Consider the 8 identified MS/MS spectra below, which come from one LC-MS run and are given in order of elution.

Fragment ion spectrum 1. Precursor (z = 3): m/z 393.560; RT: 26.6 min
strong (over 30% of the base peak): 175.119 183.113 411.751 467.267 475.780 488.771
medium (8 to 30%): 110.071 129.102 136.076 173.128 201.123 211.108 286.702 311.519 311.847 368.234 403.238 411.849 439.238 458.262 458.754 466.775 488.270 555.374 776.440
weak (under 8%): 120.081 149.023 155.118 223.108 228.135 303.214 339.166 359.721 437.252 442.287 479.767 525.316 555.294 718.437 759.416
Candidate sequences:
1. EVQSYIRKR - firm, 99%
Matched peaks: 136.08 is Y immonium, 175.12 is y1+, 201.12 is a2+, 211.11 is b2-H2O+, 228.14 is int(VQ), 286.70 is y4++, 303.21 is y2+, 339.17 is b3-H2O+, 359.72 is y5-NH3++, 368.23 is y5++, 403.24 is y6-NH3++, 411.75 is y6++, 442.29 is y3-NH3+, 466.78 is y7-H2O++, 467.27 is y7-NH3++, 475.78 is y7++, 525.32 is y8++, 555.37 is y4-NH3+, 718.44 is y5-NH3+

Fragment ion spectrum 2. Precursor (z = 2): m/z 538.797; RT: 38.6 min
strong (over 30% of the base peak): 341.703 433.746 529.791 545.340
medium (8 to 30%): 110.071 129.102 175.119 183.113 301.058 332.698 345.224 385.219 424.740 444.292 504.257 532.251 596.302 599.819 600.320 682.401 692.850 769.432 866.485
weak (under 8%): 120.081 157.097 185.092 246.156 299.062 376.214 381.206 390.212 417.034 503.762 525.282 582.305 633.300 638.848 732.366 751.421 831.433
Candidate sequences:
1. (-17.03)-QVPSHTVVAR - firm, 99%
Matched peaks: 110.07 is H immonium, 157.10 is int(PS-CO), 175.12 is y1+, 183.11 is a2+, 185.09 is int(PS), 246.16 is y2+, 332.70 is y6-H2O++, 341.70 is y6++, 345.22 is y3+, 376.21 is y7-H2O++, 385.22 is y7++, 424.74 is y8-H2O++, 433.75 is y8++, 444.29 is y4+, 504.26 is a5+, 529.79 is precursor-H2O++, 532.25 is b5+, 545.34 is y5+, 633.30 is b6+, 682.40 is y6+, 732.37 is b7+, 751.42 is y7-H2O+, 769.43 is y7+, 831.43 is b8+, 866.49 is y8+

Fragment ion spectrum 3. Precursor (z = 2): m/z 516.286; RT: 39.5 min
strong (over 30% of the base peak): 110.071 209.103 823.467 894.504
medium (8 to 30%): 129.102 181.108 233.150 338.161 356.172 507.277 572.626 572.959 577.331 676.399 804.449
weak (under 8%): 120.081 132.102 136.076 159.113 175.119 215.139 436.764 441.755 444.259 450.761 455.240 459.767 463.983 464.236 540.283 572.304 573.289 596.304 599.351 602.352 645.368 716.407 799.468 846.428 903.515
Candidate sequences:
1. HAFVSTLTR - firm, 99%
Matched peaks: 110.07 is H immonium, 120.08 is F immonium, 175.12 is y1+, 181.11 is a2+, 209.10 is b2+, 215.14 is int(TL), 338.16 is b3-H2O+, 356.17 is b3+, 455.24 is b4+, 507.28 is precursor-H2O++, 577.33 is y5+, 676.40 is y6+, 823.47 is y7+, 894.50 is y8+

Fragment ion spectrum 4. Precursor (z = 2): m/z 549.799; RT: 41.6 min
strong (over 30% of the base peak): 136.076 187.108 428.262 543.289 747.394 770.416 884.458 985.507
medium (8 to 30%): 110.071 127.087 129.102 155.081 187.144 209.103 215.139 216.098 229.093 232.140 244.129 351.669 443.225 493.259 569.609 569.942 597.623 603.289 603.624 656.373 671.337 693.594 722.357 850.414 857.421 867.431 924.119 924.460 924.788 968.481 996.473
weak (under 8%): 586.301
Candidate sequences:
1. ITNNIDPVGR - firm, 99%
Matched peaks: 187.14 is a2+, 215.14 is b2+, 216.10 is int(TN), 229.09 is int(NN), 232.14 is y2+, 428.26 is y4+, 443.23 is b4+, 493.26 is y9++, 543.29 is y5+, 656.37 is y6+, 671.34 is b6+, 770.42 is y7+, 867.43 is y8-NH3+, 884.46 is y8+, 968.48 is y9-NH3+, 985.51 is y9+

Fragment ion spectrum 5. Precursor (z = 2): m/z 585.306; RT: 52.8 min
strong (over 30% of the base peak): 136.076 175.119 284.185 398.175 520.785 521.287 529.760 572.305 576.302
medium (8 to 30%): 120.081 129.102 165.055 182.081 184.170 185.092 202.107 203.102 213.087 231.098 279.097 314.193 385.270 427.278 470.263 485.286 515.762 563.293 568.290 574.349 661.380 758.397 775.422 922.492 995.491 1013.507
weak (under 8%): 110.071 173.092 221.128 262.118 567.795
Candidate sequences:
1. ETFNSFLRR - good, 85%
2. something unlisted - speculative, 15%
Matched peaks: 120.08 is F immonium, 175.12 is y1+, 203.10 is a2+, 213.09 is b2-H2O+, 231.10 is b2+, 262.12 is int(FN), 314.19 is y2-NH3+, 427.28 is y3-NH3+, 470.26 is y7++, 520.79 is y8++, 521.29 is y8++ isotope, 574.35 is y4-NH3+, 576.30 is precursor-H2O++, 661.38 is y5-NH3+, 775.42 is y6-NH3+, 922.49 is y7-NH3+, 995.49 is b8+

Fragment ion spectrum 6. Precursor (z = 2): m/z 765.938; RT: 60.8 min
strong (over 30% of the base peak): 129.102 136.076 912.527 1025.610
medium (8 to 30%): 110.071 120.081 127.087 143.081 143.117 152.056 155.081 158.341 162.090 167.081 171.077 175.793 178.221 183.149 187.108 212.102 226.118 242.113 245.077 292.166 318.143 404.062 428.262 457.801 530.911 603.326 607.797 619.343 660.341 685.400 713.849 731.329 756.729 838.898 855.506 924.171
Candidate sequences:
1. DVYKIGGIGTVPVGR - good, 90%
Matched peaks: 136.08 is Y immonium, 187.11 is a2+, 292.17 is int(YK), 428.26 is y4+, 619.34 is b5+, 685.40 is y7+, 855.51 is y9+, 912.53 is y10+, 1025.61 is y11+

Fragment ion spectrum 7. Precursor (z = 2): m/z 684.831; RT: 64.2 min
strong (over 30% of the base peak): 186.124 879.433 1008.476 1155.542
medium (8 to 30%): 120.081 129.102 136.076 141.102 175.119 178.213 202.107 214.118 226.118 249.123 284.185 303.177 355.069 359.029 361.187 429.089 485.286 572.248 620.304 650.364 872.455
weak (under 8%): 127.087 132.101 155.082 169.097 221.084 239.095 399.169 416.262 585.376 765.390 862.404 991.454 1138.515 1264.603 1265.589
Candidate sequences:
1. NVFENDSFLQR - firm, 99%
Matched peaks: 120.08 is F immonium, 175.12 is y1+, 186.12 is a2+, 214.12 is b2+, 303.18 is y2+, 361.19 is b3+, 416.26 is y3+, 650.36 is y5+, 765.39 is y6+, 862.40 is y7-NH3+, 879.43 is y7+, 991.45 is y8-NH3+, 1008.48 is y8+, 1138.52 is y9-NH3+, 1155.54 is y9+

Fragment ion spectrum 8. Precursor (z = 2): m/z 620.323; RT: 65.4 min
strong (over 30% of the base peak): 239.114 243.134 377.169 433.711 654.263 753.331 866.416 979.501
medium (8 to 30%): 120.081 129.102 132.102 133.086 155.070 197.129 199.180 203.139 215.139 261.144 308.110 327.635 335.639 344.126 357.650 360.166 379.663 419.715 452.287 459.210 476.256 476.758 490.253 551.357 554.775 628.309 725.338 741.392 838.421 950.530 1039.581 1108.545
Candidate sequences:
1. THYDHVLIEL - firm, 99%
Matched peaks: 132.10 is y1+, 239.11 is b2+, 243.13 is y2-H2O+, 261.14 is y2+, 327.64 is b5++, 377.17 is b6++, 433.71 is b7++, 490.25 is b8++, 554.78 is b9++, 654.26 is b5+, 725.34 is a6+, 753.33 is b6+, 838.42 is a7+, 866.42 is b7+, 979.50 is b8+, 1108.55 is b9+

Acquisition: Taxonomy: Homo sapiens. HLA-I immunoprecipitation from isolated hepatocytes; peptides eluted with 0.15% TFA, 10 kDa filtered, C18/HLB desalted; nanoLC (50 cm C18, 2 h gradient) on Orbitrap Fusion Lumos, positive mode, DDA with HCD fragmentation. Sample details: extract: HLA-I bound peptides (immunoprecipitation). These peptides were analyzed without prior protease digestion. The fragmentation method was HCD, and the measurements were made on Orbitrap Fusion Lumos.